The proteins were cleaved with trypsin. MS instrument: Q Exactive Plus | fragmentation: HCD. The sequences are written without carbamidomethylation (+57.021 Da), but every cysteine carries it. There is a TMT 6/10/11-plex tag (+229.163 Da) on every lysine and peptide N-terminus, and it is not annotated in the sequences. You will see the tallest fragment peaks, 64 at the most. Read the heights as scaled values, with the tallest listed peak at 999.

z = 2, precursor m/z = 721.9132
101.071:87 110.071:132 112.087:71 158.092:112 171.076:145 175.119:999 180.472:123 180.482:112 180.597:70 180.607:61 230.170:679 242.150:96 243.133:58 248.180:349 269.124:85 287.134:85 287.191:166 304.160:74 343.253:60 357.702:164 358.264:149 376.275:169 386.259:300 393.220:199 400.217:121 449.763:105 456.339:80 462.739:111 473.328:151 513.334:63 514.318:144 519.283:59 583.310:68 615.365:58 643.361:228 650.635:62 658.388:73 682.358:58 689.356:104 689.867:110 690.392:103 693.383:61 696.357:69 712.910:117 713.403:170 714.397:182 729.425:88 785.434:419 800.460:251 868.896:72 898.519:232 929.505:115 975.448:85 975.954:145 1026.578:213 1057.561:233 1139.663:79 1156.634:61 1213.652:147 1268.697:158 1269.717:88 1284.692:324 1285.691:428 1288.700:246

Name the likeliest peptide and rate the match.
GVQEAALQLER [near certain]

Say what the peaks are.
y1: 175.119
y2: 304.160
y5: 658.388
y6: 729.425
y7: 800.460
y8: 929.505
y9: 1057.561
y10: 1156.634
b1: 287.191
b2: 386.259
b3: 514.318
b4: 643.361
b5: 714.397
b6: 785.434
b7: 898.519
b8: 1026.578
b9: 1139.663
b10: 1268.697
y1-NH3: 158.092
y2-NH3: 287.134
y3-NH3: 400.217
a2: 358.264
a4: 615.365
precursor-H2O²⁺: 712.910
precursor-NH3²⁺: 713.403
int. LQ: 242.150
int. LE: 243.133
Imm-Q: 101.071
Imm-R-NH3: 112.087
intact tag: 230.170

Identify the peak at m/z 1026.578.
Peak at m/z 1026.578, assigned b8: the first 8 residues (GVQEAALQ), charge 1+.

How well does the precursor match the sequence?
With a calculated m/z of 721.9119, the error comes to +1.8 ppm.